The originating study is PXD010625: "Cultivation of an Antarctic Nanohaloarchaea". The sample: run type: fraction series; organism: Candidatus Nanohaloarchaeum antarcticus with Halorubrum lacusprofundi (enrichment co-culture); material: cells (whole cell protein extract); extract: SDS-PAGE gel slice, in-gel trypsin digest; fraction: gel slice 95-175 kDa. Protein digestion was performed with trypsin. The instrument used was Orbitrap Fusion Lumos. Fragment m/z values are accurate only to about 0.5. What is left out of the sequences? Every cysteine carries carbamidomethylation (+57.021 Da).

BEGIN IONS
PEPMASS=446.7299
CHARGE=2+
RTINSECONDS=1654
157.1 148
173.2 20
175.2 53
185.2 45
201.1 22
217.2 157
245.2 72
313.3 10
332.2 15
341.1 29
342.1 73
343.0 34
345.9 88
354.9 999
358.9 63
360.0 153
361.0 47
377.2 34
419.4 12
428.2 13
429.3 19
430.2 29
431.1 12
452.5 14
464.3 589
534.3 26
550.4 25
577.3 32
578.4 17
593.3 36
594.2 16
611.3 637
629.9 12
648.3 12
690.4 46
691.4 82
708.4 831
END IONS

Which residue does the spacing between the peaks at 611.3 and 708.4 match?
Between the peaks lies a gap of 97.1, matching proline (P), for which the residue mass is 97.1.

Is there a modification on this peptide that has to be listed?
No, none to report.

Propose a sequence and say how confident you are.
AIPFSSDR
Confidence: 0.99

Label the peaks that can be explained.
[(157.1, "a2 or y1-H2O"), (175.2, "y1"), (185.2, "b2"), (345.9, "y6-H2O++"), (354.9, "y6++"), (377.2, "y3"), (429.3, "b4"), (464.3, "y4"), (593.3, "y5-H2O"), (611.3, "y5"), (691.4, "y6-NH3"), (708.4, "y6")]

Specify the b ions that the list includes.
b2 and b4.

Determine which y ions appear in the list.
y1, y3, y4, y5 and y6.